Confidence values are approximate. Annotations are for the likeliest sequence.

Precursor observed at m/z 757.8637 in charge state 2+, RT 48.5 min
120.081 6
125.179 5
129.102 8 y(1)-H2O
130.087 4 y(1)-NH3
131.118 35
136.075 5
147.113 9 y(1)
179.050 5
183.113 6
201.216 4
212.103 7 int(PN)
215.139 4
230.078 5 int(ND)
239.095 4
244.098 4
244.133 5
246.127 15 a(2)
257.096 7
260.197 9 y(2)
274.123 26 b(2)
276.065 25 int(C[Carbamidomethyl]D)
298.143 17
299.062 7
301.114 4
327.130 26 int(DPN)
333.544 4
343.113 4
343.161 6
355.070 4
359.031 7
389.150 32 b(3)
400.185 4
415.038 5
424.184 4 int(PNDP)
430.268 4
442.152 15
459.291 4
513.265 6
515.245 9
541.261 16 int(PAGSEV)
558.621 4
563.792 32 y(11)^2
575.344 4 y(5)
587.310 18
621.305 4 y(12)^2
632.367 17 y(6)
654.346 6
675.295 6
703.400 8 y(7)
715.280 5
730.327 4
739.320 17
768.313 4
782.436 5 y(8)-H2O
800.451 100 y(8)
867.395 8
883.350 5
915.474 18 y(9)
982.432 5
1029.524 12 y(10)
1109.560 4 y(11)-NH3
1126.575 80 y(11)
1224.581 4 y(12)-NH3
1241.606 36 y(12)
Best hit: LC[Carbamidomethyl]DPNDPAGSEVIK, 99%
Modifications: carbamidomethylation on C2
Elemental formula: C63H103N17O24S
Mass error: +3.0 ppm
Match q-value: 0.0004
Protein match: Paraoxonase (pon3.1, E7FFZ8)
Residues: 293-306
Protein's organism: Danio rerio
Termini: one end was not made by the enzyme
Order taken from the database: L1-C2, S10-V12

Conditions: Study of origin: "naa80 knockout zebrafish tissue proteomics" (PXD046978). The sample analysed here came from Danio rerio. Experimental condition: material: gut; genotype: wild type. The sample was digested using trypsin. Which instrument and fragmentation? Orbitrap Exploris 480 and HCD.